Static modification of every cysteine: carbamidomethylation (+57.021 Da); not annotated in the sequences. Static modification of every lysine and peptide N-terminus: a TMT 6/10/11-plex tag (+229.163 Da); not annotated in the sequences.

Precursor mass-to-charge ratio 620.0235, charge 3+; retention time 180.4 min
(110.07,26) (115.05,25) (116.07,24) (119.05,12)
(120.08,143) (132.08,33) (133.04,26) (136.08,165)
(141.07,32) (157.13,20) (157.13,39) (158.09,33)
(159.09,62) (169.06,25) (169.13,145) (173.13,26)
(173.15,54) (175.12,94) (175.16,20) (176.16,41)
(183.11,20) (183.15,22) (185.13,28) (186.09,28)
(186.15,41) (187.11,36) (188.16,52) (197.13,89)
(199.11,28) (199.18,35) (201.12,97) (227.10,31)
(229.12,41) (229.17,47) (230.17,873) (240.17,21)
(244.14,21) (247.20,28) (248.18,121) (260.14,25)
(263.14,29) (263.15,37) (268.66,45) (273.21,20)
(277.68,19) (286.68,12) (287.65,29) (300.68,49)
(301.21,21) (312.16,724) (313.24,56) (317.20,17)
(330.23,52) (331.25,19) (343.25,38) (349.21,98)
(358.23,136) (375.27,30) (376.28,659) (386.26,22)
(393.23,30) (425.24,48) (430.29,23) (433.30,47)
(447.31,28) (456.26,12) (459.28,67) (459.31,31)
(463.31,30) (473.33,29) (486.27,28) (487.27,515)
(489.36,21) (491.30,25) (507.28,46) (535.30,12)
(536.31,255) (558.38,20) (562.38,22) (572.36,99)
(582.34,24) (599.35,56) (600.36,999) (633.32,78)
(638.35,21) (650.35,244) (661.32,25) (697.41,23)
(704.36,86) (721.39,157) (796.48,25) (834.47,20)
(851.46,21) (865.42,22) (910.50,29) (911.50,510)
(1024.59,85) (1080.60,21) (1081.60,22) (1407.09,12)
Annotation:
376.28 → y1
536.31 → y2
268.66 → y2++
650.35 → y3
721.39 → y4
834.47 → y5
358.23 → b1
487.27 → b2
600.36 → b3
697.41 → b4
796.48 → b5
911.50 → b6
1024.59 → b7
260.14 → y2-NH3++
633.32 → y3-NH3
704.36 → y4-NH3
582.34 → b3-H2O
330.23 → a1
459.28 → a2
572.36 → a3
157.13 → int. LA-CO
158.09 → int. AN-CO
169.13 → int. PV-CO
185.13 → int. LA
186.09 → int. AN
197.13 → int. PV
201.12 → int. DL-CO
229.12 → int. DL
312.16 → int. PVD
425.24 → int. LPVD
133.04 → immonium C(cam)
230.17 → intact tag
Top candidate: QELPVDLLANCK, 99%
Formula: C76[13C]8H142N18[15N]2O24S
Calculated monoisotopic mass: 1857.0436 Da
Precursor mass error: +2.7 ppm
Residues the ladder does not order: none

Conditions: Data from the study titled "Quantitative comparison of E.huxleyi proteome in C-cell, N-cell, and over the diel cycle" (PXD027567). In terms of species, the sample is from Emiliania huxleyi. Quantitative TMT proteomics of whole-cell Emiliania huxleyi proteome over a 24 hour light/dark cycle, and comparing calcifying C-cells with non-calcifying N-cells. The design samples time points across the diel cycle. The digesting enzyme was trypsin. The peptide ions were fragmented by HCD; the mass spectrometer was Q Exactive HF.